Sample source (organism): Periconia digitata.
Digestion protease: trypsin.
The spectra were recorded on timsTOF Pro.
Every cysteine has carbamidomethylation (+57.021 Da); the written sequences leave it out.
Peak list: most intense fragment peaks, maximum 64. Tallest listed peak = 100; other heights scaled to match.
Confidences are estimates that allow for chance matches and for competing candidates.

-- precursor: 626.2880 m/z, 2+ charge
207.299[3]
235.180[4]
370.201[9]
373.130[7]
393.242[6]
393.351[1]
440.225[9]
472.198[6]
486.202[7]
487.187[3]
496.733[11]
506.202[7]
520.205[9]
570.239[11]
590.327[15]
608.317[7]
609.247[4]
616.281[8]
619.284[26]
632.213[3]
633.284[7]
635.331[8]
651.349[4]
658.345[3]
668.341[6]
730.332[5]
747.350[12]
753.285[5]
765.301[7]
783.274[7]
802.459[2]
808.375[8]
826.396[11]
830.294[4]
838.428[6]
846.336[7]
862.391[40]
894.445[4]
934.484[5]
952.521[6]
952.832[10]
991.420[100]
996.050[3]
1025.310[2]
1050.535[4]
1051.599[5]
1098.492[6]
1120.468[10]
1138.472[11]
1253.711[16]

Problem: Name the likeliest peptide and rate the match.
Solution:
* LFEDQLDDEK (confident)

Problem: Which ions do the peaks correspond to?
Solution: y8+ at 991.420 | y7+ at 862.391 | y5+ at 619.284 | y6+ at 747.350 | y9+ at 1138.472 | y9-H2O+ at 1120.468 | y4+ at 506.202 | b5+ at 633.284 | int(EDQ) at 373.130 | int(DQLD) at 472.198 | y6-NH3+ at 730.332

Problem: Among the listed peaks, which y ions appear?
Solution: y4, y5, y6, y7, y8 and y9.